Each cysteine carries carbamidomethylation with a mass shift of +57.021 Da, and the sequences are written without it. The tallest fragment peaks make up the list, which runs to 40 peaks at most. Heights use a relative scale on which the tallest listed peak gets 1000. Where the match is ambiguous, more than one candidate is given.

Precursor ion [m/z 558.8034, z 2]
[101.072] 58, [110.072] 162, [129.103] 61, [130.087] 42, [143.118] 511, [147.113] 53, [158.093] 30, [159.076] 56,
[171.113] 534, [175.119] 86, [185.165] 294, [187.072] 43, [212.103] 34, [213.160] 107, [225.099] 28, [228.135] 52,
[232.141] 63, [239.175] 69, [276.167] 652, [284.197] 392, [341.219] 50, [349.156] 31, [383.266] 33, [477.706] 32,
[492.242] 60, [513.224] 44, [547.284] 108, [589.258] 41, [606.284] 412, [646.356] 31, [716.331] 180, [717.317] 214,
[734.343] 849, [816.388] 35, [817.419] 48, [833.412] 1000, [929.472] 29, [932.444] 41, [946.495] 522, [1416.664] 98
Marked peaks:
- y1+, 175.12
- y2+, 276.17
- y4+, 492.24
- y5+, 606.28
- y6+, 734.34
- y7+, 833.41
- y8+, 946.50
- b2+, 171.11
- b3+, 284.20
- b4+, 383.27
- y1-NH3+, 158.09
- y5-NH3+, 589.26
- y6-H2O+, 716.33
- y6-NH3+, 717.32
- y7-NH3+, 816.39
- y8-NH3+, 929.47
- a2+, 143.12
- VI-CO internal, 185.17
- VI internal, 213.16
- VQ internal, 228.14
- IVQ internal, 341.22
- imm(Q), 101.07
Candidate sequences:
* AVIVQNTDTR	0.99
PTMs: none; Elemental formula: C46H81N15O17; Theoretical neutral mass: 1115.5935 Da; Error: -1.1 ppm; Explained intensity: 85%; Bond coverage: 7 of 9; From protein: 60S ribosomal protein L27, putative (Tb11.01.7535, Q381J6); Organism: Trypanosoma brucei

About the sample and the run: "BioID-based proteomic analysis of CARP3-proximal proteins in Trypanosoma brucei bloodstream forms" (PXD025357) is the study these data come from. The sample was obtained from Trypanosoma brucei. Sample conditions: material: cells; time: bloodstream form. Cleaved with trypsin. Instrument | Q Exactive. Multiply charged fragments may be listed at their singly charged m/z, since the data were charge-deconvoluted.